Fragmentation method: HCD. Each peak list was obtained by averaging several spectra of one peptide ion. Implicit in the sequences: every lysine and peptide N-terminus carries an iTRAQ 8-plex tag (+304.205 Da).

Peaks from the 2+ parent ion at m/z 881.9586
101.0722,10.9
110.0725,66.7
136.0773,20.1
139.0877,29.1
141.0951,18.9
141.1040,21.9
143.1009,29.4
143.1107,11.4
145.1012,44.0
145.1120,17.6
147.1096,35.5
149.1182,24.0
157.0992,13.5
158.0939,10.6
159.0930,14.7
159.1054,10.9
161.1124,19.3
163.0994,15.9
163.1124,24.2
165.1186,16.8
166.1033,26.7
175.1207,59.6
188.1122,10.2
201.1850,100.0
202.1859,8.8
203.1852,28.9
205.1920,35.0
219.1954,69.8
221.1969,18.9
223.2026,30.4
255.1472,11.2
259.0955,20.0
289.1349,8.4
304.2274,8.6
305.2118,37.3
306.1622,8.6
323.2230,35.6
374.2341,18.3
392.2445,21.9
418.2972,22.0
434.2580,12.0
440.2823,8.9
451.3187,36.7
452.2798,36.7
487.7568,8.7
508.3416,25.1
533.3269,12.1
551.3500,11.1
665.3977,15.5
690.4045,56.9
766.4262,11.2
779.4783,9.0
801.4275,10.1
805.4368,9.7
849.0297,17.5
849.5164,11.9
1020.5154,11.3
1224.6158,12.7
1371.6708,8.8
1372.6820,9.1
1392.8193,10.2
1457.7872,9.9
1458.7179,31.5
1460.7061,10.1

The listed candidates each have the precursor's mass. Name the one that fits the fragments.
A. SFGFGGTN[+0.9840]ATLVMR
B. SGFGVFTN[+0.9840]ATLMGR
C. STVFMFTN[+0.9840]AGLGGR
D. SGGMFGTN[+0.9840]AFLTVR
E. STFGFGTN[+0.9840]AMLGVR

Pick A, SFGFGGTN[+0.9840]ATLVMR.

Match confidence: firm
Assignments:
175.1207 → y1
690.4045 → y6
305.2118 → cleaved tag
392.2445 → b1
1224.6158 → y12
1020.5154 → y10
158.0939 → y1-NH3
1457.7872 → b12
805.4368 → y7
1372.6820 → y13 iso1
1371.6708 → y13
306.1622 → y2
289.1349 → y2-NH3